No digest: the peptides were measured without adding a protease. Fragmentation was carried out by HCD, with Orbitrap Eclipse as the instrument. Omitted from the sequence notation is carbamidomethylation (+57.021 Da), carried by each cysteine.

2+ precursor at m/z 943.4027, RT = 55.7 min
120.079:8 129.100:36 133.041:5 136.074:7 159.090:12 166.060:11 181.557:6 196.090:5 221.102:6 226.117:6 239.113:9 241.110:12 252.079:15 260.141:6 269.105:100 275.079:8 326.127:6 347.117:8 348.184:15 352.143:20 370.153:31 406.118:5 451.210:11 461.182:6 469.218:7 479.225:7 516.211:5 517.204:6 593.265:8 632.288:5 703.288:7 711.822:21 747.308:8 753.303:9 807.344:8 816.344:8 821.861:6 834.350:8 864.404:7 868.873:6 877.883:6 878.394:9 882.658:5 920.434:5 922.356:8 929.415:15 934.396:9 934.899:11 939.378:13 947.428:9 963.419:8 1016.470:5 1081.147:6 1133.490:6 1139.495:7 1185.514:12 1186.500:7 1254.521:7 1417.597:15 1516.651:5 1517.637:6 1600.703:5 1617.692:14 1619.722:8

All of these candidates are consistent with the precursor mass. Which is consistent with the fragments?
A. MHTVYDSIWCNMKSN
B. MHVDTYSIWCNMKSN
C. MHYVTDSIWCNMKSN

A, sequence MHTVYDSIWCNMKSN.

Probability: 0.99
Peaks accounted for:
imm C(cam) 133.041
imm Y 136.074
imm W 159.090
int HT-H2O 221.102
int HT 239.113
a2 241.110
int MK 260.141
b2 269.105
int CN 275.079
int WC 347.117
y3 348.184
b3-H2O 352.143
b3 370.153
int CNM 406.118
b4-H2O 451.210
y7-H2O++ 461.182
b4 469.218
y4 479.225
y5 593.265
b5 632.288
b6 747.308
y6 753.303
b7-H2O 816.344
b7 834.350
b14-NH3++ 868.873
y14++ 877.883
y7-NH3 922.356
b8-H2O 929.415
precursor-H2O++ 934.396
precursor-NH3++ 934.899
y7 939.378
b8 947.428
b9 1133.490
y9 1139.495
y10 1254.521
y11 1417.597
y12 1516.651
y13-NH3 1600.703
y13 1617.692